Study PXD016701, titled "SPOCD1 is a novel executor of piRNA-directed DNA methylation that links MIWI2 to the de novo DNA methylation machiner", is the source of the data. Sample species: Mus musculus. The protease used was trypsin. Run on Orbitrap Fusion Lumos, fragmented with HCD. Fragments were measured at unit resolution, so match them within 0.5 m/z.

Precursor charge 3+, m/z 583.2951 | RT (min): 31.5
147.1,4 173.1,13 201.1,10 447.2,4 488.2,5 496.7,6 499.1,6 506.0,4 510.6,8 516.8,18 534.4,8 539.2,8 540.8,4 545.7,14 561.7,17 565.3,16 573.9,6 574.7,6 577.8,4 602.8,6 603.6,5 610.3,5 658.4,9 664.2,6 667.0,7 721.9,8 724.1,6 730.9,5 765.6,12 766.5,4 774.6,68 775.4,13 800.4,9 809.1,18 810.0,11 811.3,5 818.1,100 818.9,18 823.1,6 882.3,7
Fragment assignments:
  818.1 y14++
  774.6 y13++
  516.8 y13+++
  809.1 y14-H2O++
  545.7 y14+++
  173.1 a2
  765.6 y13-H2O++
  201.1 b2
  534.4 y9++
  667.0 y11++
  602.8 y10++
  610.3 y5
  730.9 y12++
  147.1 y1
Candidate peptides:
- LSSQQHTNKNTQSFK, 99%
Modifications: none
Calculated monoisotopic mass: 1746.8649 Da
Explained intensity: 59%
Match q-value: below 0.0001
From protein: Midasin (Mdn1, A2ANY6)
Position in protein: 5081-5095
Taxon: Mus musculus
Neutral mass: 1746.863 Da
Residues the ladder does not order: T7-N10, T11-F14